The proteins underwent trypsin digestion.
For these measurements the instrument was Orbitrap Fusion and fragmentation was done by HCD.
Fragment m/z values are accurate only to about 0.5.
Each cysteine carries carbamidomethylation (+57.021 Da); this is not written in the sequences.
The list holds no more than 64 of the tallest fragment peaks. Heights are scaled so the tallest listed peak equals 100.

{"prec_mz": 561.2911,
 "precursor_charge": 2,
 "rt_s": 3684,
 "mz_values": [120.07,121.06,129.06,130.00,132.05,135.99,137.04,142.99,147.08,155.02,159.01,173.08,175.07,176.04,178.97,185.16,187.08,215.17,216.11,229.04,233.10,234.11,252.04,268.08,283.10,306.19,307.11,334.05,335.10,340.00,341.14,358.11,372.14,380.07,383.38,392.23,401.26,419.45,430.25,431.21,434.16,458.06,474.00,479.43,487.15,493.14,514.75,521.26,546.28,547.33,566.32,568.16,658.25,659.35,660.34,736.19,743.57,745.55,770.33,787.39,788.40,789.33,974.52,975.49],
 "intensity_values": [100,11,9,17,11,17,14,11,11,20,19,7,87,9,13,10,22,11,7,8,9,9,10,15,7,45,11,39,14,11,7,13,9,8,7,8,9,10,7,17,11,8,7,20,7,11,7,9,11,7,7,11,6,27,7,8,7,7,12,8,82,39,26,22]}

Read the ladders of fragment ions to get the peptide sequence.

Precursor record: m/z 561.2911 | charge 2+ | neutral mass 1120.568 Da.

In the y series, reading runs from the C-terminus and begins at water plus a proton (19.018):
y 155.02: +136.00 = a stretch of undetermined residues
y 268.08: +113.06 = L/I
y 431.21: +163.13 = Y
y 546.28: +115.07 = D
y 659.35: +113.07 = L/I
y 788.40: +129.05 = E
y 974.52: +186.12 = W
From: last y ion; to: whole peptide (MH+); difference: 147.05 = F

Putting the steps together: FWELDYL[gap 136.00]. This is not a full sequence. Leu and Ile weigh the same, so both are written L.

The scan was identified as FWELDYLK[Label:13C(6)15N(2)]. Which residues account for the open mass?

K[Label:13C(6)15N(2)] accounts for the 136.00 gap (calc. 136.109).
Calculated mass 1120.568 Da; observed 1120.568 Da.

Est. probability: 99%
Peak assignments:
- imm Y, 135.99
- y1, 155.02
- imm W, 159.01
- y2, 268.08
- a2, 306.19
- b2, 334.05
- y3, 431.21
- y4, 546.28
- y5, 659.35
- y5 13C, 660.34
- y6-H2O, 770.33
- y6, 788.40
- y6 13C, 789.33
- y7, 974.52